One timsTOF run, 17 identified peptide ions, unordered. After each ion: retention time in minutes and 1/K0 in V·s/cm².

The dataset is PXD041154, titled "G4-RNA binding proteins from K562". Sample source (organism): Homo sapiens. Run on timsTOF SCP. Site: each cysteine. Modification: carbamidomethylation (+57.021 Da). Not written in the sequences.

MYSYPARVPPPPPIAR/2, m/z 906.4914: 23.1 min, 1/K0 1.102
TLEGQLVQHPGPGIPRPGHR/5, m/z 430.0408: 17.9 min, 1/K0 0.769
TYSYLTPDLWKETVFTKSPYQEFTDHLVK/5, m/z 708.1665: 39.7 min, 1/K0 0.952
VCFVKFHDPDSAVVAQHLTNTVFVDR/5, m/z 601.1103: 30.9 min, 1/K0 0.869
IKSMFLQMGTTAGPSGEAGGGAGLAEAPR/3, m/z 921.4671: 28.7 min, 1/K0 0.979
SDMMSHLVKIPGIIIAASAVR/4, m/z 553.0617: 41.3 min, 1/K0 0.838
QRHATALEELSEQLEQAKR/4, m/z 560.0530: 27.5 min, 1/K0 0.855
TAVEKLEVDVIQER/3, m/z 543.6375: 25.5 min, 1/K0 0.823
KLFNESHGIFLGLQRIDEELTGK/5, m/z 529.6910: 38.2 min, 1/K0 0.780
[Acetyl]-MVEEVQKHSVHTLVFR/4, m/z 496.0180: 27.2 min, 1/K0 0.819
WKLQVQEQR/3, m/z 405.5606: 18.1 min, 1/K0 0.730
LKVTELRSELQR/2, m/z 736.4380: 19.1 min, 1/K0 1.029
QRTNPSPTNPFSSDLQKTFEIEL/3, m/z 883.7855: 40.2 min, 1/K0 0.947
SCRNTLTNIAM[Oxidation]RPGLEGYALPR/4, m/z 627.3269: 25.1 min, 1/K0 0.878
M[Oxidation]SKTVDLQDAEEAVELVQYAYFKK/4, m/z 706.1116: 42.2 min, 1/K0 0.959
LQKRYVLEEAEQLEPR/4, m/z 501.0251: 24.1 min, 1/K0 0.778
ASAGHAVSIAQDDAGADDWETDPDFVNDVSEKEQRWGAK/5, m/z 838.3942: 29.5 min, 1/K0 0.979